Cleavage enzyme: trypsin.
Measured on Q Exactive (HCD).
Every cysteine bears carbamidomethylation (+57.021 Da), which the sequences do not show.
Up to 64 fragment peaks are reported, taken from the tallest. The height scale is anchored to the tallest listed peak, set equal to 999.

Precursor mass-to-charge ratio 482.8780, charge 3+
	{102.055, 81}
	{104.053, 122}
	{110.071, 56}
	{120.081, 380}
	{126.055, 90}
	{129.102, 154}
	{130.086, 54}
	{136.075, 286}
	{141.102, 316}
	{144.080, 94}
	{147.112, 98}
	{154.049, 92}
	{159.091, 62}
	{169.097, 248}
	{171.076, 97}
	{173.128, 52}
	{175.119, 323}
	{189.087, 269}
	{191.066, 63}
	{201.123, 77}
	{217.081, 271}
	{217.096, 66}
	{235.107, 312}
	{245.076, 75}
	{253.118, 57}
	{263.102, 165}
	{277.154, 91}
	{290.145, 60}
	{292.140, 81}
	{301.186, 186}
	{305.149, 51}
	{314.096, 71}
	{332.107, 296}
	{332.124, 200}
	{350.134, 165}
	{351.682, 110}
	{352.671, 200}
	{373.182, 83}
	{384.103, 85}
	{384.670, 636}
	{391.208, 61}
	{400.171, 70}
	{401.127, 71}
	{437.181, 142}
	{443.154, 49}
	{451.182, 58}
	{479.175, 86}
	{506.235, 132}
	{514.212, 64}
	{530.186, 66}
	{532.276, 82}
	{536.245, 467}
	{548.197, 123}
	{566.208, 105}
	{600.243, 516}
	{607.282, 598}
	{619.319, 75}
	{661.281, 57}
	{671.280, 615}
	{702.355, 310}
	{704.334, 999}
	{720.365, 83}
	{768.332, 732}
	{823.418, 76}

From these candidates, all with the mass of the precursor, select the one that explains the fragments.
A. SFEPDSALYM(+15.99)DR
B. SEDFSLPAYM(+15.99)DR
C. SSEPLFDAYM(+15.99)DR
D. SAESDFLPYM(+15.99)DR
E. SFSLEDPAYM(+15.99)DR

(B)
Ion matches (b and y): 5 for A, 11 for B, 5 for C, 4 for D and 8 for E.

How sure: very high
Annotation: 175.119 y1 | 290.145 y2 | 437.181 y3 | 600.243 y4 | 671.280 y5 | 768.332 y6 | 384.670 y6++ | 217.081 b2 | 332.107 b3 | 479.175 b4 | 566.208 b5 | 373.182 y3-CH4SO | 536.245 y4-CH4SO | 607.282 y5-CH4SO | 704.334 y6-CH4SO | 352.671 y6-CH4SO++ | 314.096 b3-H2O | 548.197 b5-H2O | 661.281 b6-H2O | 189.087 a2 | 451.182 a4 | 141.102 PA-CO internal | 169.097 PA internal | 173.128 SL-CO internal | 201.123 SL internal | 217.096 FS-H2O internal | 235.107 FS internal | 245.076 ED internal | 263.102 DF internal | 332.124 DFS-H2O internal | 350.134 DFS internal | 102.055 imm E | 104.053 imm M | 120.081 imm F | 136.075 imm Y